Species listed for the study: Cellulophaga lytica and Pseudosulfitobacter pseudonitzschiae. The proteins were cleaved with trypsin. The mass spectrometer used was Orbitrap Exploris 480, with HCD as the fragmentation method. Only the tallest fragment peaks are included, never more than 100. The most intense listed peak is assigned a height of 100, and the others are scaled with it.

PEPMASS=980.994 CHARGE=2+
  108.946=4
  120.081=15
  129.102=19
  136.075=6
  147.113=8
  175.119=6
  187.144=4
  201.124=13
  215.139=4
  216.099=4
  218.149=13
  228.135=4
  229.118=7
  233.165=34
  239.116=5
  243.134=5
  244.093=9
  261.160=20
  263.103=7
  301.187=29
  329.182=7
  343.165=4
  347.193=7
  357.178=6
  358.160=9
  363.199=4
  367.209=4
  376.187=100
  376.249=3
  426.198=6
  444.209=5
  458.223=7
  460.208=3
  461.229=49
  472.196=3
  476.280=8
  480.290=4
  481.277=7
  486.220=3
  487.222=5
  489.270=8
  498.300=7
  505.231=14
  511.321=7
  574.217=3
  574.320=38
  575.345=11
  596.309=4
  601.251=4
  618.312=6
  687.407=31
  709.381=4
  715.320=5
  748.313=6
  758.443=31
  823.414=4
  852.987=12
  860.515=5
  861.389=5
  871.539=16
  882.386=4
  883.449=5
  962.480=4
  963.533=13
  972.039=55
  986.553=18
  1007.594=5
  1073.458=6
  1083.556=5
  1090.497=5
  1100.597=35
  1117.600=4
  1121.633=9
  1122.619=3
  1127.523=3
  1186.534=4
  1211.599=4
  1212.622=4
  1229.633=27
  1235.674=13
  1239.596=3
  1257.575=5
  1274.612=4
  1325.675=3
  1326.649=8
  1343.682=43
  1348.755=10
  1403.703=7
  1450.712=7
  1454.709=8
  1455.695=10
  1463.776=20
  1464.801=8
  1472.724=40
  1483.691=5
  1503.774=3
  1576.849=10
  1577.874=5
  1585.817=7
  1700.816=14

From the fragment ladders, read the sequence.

Since the precursor at m/z 980.994 has charge 2+, its neutral mass is 1959.973 Da.

With water plus a proton (19.018) as the starting point, the y ladder from the C-terminus reads:
y1 147.113: +128.095 = K
y2 218.149: +71.036 = A
y3 347.193: +129.044 = E
y5 574.320: +227.127 = a gap that could be A + R, or L/I + N, or Q + V
y6 687.407: +113.087 = L/I
y7 758.443: +71.036 = A
y9 986.553: +228.110 = a gap that could be D + L/I, or E + V, or M + P
y10 1100.597: +114.044 = N
y11 1229.633: +129.036 = E
y12 1343.682: +114.049 = N
y13 1472.724: +129.042 = E
y14 1585.817: +113.093 = L/I
Interval from the last y ion to the full peptide (MH+): 375.16 = unidentified residues

Start at 1.007 (a proton) and follow the b series from the N-terminus:
b2 261.160: +260.153 = a gap that could be F + L/I
b3 376.187: +115.027 = D
b4 489.270: +113.083 = L/I
b5 618.312: +129.042 = E
b7 861.389: +243.077 = a gap that could be D + Q, or E + N

Putting the steps together: <260.153>DLENEN<228.110>AL<227.127>EAK. This is not a full sequence. I and L are not distinguished.

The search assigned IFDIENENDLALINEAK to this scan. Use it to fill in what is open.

260.153 Da is IF, whose residues add up to 260.152.
228.110 Da is DL, whose residues add up to 228.111.
227.127 Da is IN, whose residues add up to 227.127.
Total: 1959.979 Da calculated, 1959.973 Da from the precursor.

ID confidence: high
Marked peaks:
  147.113 y1+
  218.149 y2+
  347.193 y3+
  574.320 y5+
  687.407 y6+
  758.443 y7+
  986.553 y9+
  1100.597 y10+
  1229.633 y11+
  1343.682 y12+
  1472.724 y13+
  1585.817 y14+
  1700.816 y15+
  261.160 b2+
  376.187 b3+
  489.270 b4+
  618.312 b5+
  861.389 b7+
  129.102 y1-H2O+
  201.124 y2-NH3+
  329.182 y3-H2O+
  444.209 y4-NH3+
  1083.556 y10-NH3+
  1212.622 y11-NH3+
  1325.675 y12-H2O+
  1326.649 y12-NH3+
  1454.709 y13-H2O+
  1455.695 y13-NH3+
  1186.534 b10-NH3+
  1257.575 b11-NH3+
  233.165 a2+
  215.139 int IE-CO
  216.099 int EN-CO
  228.135 int IN
  229.118 int DI
  243.134 int IE
  244.093 int EN
  263.103 int FD
  357.178 int IEN
  358.160 int DIE
  486.220 int IENE
  505.231 int FDIE
  120.081 imm F